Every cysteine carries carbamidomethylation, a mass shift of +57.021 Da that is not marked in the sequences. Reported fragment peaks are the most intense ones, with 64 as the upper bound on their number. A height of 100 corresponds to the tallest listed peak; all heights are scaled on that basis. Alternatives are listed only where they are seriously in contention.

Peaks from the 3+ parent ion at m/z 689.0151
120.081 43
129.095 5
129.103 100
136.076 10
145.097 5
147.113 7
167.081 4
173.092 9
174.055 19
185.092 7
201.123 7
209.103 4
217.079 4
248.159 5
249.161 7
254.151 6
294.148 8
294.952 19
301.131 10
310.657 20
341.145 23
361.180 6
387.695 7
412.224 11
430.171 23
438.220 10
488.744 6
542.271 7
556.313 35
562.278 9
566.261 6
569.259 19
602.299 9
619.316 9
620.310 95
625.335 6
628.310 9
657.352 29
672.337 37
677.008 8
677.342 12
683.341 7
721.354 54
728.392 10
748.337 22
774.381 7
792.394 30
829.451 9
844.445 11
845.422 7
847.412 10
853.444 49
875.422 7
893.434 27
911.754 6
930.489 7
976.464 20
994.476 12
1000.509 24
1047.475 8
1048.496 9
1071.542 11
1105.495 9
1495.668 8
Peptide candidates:
1) GVKPQDIDFATTATPTQM[Oxidation]K, probability 99%
Modifications: oxidation on M18
Molecular formula: C89H145N23O31S
Intensity explained: 66%
Bonds covered: 10 of 18
Neutral mass: 2064.023 Da
Ions assigned:
Imm-F 120.081
a2 129.103
int(AT-CO) 145.097
y1 147.113
int(AT) 173.092
y2 294.148
y5 2+ 310.657
int(PQD) 341.145
y6 2+ 361.180
y7-H2O 2+ 387.695
y8-H2O 2+ 438.220
y9-H2O 2+ 488.744
int(PQDID) 569.259
y5-H2O 602.299
y5 620.310
b6 625.335
b12-H2O 2+ 628.310
y6-CH4SO 657.352
p-NH3 3+ 683.341
y6 721.354
y7-CH4SO 728.392
y7-H2O 774.381
y7 792.394
b8 853.444
y8-H2O 875.422
y8 893.434
y9-CH4SO 930.489
y9-H2O 976.464
y9 994.476
b9 1000.509
y10-NH3 1048.496
b10 1071.542

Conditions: This sample is of Homo sapiens origin. Frag. method: HCD.